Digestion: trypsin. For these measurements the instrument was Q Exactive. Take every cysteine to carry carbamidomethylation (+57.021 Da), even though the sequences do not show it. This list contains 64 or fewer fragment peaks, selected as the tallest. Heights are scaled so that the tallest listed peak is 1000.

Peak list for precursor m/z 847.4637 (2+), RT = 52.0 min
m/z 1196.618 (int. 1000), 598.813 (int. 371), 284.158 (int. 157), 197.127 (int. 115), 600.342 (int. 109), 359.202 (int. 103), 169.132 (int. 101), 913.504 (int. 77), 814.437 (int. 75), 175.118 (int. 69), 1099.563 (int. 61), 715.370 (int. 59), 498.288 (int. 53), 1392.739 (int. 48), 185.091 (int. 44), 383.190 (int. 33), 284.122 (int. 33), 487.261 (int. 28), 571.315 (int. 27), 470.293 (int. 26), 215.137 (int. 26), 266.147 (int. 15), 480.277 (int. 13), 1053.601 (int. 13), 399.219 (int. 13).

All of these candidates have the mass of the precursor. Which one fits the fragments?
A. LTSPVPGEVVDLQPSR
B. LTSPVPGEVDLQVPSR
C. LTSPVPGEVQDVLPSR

Answer A: LTSPVPGEVVDLQPSR. Matched b and y ions stand at 14 for A, 11 for B and 11 for C.

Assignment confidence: 99%
Fragment annotation: 1196.62: y11, 598.81: y11++, 284.16: b3-H2O, 197.13: b2-H2O, 600.34: y5, 359.20: y3, 913.50: y8, 814.44: y7, 175.12: y1, 1099.56: y10, 715.37: y6, 498.29: b5, 1392.74: y13, 185.09: int(SP), 383.19: int(VPGE), 284.12: int(PGE), 487.26: y4, 470.29: a5, 215.14: b2, 480.28: b5-H2O, 399.22: b4